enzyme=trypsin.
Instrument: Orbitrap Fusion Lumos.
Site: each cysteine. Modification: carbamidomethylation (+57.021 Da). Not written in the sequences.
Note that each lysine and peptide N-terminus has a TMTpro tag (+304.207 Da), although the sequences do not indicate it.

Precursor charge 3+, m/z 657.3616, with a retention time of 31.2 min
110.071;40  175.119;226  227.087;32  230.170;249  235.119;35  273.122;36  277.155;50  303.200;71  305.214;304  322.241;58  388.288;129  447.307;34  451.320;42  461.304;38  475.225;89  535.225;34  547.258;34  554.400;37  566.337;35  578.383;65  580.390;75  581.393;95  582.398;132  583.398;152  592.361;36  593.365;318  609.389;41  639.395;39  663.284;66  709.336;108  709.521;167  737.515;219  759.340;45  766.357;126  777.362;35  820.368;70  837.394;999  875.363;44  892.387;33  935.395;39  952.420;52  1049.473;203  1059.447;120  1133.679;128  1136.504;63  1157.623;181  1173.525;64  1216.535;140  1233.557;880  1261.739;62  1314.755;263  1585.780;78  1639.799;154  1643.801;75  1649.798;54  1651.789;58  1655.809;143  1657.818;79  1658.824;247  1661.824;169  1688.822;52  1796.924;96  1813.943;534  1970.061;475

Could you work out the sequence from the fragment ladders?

Taking the precursor at m/z 657.3616 with its charge of 3+, we get a neutral mass of 1969.063 Da.

y ladder as read from the C-terminus, with water plus a proton (19.018) as the base:
y1 175.119: +156.101 = R
y? 475.225: +300.106 = a gap, perhaps H + Y, or N + W
y? 709.336: +234.111 = a gap, perhaps A + Y, or F + S, or H + P
y? 766.357: +57.021 = G
y? 837.394: +71.037 = A
y? 952.420: +115.026 = D
y? 1049.473: +97.053 = P
y? 1136.504: +87.031 = S
y? 1233.557: +97.053 = P
Gap between the last y ion and the whole peptide (MH+): 736.51 = K(+304.21) with the terminal +304.21

b ions: N-terminus first, starting mass one proton (1.007):
b1 737.515: +736.508 = K(+304.21) with the terminal +304.21
b? 1133.679: +396.164 = a gap that this step does not resolve
b? 1261.739: +128.060 = a gap, perhaps Q, or A + G

Putting the steps together: KPSPDAG[234.111 Da][300.106 Da]R. This is not a full sequence.

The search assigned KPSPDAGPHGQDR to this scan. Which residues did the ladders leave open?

234.111 Da is PH, whose residues add up to 234.112.
300.106 Da is GQD, whose residues add up to 300.107.
Total: 1969.063 Da calculated, 1969.063 Da from the precursor.

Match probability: 99%
What each peak is: 110.071: imm H | 175.119: y1 | 235.119: int PH | 273.122: y2-NH3 | 305.214: tag ion | 461.304: b3++ | 475.225: y4 | 535.225: int PHGQD | 709.336: y6 | 709.521: a1 | 737.515: b1 | 766.357: y7 | 820.368: y8-NH3 | 837.394: y8 | 935.395: y9-NH3 | 952.420: y9 | 1049.473: y10 | 1133.679: b5 | 1136.504: y11 | 1216.535: y12-NH3 | 1233.557: y12 | 1261.739: b7 | 1970.061: precursor